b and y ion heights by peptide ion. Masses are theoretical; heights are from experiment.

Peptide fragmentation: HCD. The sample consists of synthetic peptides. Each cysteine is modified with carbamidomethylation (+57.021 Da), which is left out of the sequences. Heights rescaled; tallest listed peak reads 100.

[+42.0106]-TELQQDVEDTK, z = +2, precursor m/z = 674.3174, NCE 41
147.113 63 y1
248.160 100 y2
273.108 17 b2
363.187 39 y3
386.192 13 b3
492.230 32 y4
591.298 20 y5
706.325 19 y6
834.384 8 y7
962.443 2 y8

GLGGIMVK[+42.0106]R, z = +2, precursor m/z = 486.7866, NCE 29
171.113 24 b2
175.119 7 y1
228.134 13 b3
285.156 16 b4
288.170 5 y4++
344.712 3 y5++
345.224 11 y2
398.240 4 b5
401.734 1 y7++
444.293 26 y3
575.333 86 y4
628.349 1 b7
688.417 14 y5
745.439 19 y6
802.460 100 y7

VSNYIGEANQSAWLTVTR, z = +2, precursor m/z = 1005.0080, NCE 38
175.119 43 y1
187.108 14 b2
276.167 34 y2
301.151 82 b3
375.235 24 y3
464.214 36 b4
476.283 51 y4
589.367 36 y5
775.446 38 y6
846.483 23 y7
933.515 43 y8
1061.574 24 y9
1175.617 39 y10
1246.654 58 y11
1375.696 15 y12
1432.718 100 y13
1545.802 23 y14

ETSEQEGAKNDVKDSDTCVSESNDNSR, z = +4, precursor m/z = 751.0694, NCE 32
175.119 8 y1
231.098 6 b2
262.151 12 y2
376.194 22 y3
454.689 3 y8++
491.221 14 y4
575.231 2 b5
605.264 26 y5
692.296 74 y6
704.273 2 b6
708.834 2 b13++
727.646 3 b20+++
809.863 2 b15++
821.338 40 y7
832.332 2 b8
857.353 4 y15++
867.377 6 b16++
895.383 3 y24+++
908.370 100 y8
917.901 8 b17++
924.393 6 y25+++
960.427 3 b9
997.916 11 b18++
1007.439 14 y9
1047.450 2 b19++
1167.469 3 y10
1189.497 5 b11
1288.565 6 b12

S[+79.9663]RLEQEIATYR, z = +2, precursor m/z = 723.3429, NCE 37
175.119 72 y1
338.182 12 y2
439.230 13 y3
510.267 30 y4
623.351 45 y5
639.844 100 y10++
752.394 31 y6
880.452 56 y7
1009.495 50 y8
1122.579 43 y9

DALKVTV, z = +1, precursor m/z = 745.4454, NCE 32
187.071 21 b2
219.134 3 y2
300.155 37 b3
318.202 1 y3
428.250 26 b4
446.297 25 y4
527.319 100 b5
559.381 5 y5
628.366 24 b6
630.419 2 y6

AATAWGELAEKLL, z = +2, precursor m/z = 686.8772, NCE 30
132.102 12 y1
143.081 26 b2
244.129 53 b3
245.186 30 y2
315.166 30 b4
373.281 40 y3
501.246 28 b5
502.324 25 y4
529.798 12 y9++
558.267 6 b6
573.361 29 y5
687.310 11 b7
800.394 12 b8
815.487 11 y7
871.431 11 b9
872.509 100 y8
1000.473 19 b10
1058.588 81 y9
1128.568 11 b11
1129.625 35 y10
1230.673 11 y11
1241.652 7 b12

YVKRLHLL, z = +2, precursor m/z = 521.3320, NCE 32
132.102 6 y1
245.186 17 y2
263.139 8 b2
382.245 5 y3
390.266 8 y6++
391.234 2 b3
399.243 65 b6++
439.800 12 y7++
455.785 100 b7++
495.329 2 y4
547.335 7 b4
651.430 12 y5
660.419 8 b5
779.525 52 y6
797.478 37 b6
878.593 13 y7
910.562 1 b7

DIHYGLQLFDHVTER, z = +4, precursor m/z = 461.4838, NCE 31
175.119 31 y1
293.635 1 b5++
301.815 3 y7+++
304.162 8 y2
321.172 75 y5++
339.510 1 y8+++
350.177 3 b6++
366.177 49 b3
378.685 52 y6++
405.209 71 y3
414.206 5 b7++
452.220 95 y7++
504.278 71 y4
508.762 90 y8++
529.241 16 b4
538.939 1 y13+++
572.791 6 y9++
586.262 100 b5
641.337 46 y5
699.346 45 b6
756.363 46 y6
827.405 15 b7
903.432 20 y7
1016.516 3 y8

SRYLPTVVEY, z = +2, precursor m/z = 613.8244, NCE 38
182.081 50 y1
244.140 6 b2
309.174 3 b5++
311.124 4 y2
359.698 4 b6++
407.204 7 b3
409.232 2 b7++
520.288 25 b4
617.341 1 b5
718.388 60 b6
817.457 100 b7
916.525 30 b8
1045.568 16 b9

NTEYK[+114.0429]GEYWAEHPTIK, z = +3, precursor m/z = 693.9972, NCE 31
147.113 26 y1
216.098 67 b2
260.197 11 y2
298.182 7 y5++
345.140 18 b3
361.245 14 y3
398.222 9 y7++
458.297 100 y4
491.261 16 y8++
572.793 16 y9++
595.356 37 y5
637.314 6 y10++
665.825 39 y11++
724.399 48 y6
750.342 6 b5
786.894 46 y12++
795.436 98 y7
868.426 43 y13++
932.947 21 y14++
936.406 7 b7
981.515 57 y8
1099.469 7 b8
1144.579 24 y9
1273.621 8 y10
1330.643 28 y11

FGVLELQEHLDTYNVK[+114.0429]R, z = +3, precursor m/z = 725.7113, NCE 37
175.119 49 y1
205.097 83 b2
304.166 36 b3
417.250 16 b4
516.325 10 y3
694.849 7 y10++
793.432 25 y5
815.421 14 y12++
879.942 14 y13++
894.479 68 y6
936.484 19 y14++
1009.506 100 y7
1122.590 83 y8
1259.649 45 y9
1388.692 27 y10
1516.750 7 y11

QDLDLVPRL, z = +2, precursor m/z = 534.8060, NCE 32
132.102 3 y1
244.093 24 b2
288.203 3 y2
357.177 9 b3
385.256 100 y3
469.259 24 b8++
472.204 5 b4
484.324 76 y4
585.288 1 b5
597.408 83 y5
712.435 91 y6
825.519 49 y7
940.546 24 y8

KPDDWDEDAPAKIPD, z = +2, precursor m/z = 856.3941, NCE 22
226.155 4 b2
231.098 29 y2
341.182 1 b3
344.182 8 y3
456.209 3 b4
472.277 1 y4
620.759 1 b11++
640.366 4 y6
684.807 15 b12++
711.404 5 y7
741.349 100 b13++
757.315 3 b6
789.875 4 b14++
792.347 2 y14++
886.358 1 b7
955.473 1 y9
1001.385 7 b8
1072.422 9 b9
1240.512 6 b11
1256.579 2 y11
1368.607 5 b12
1481.691 6 b13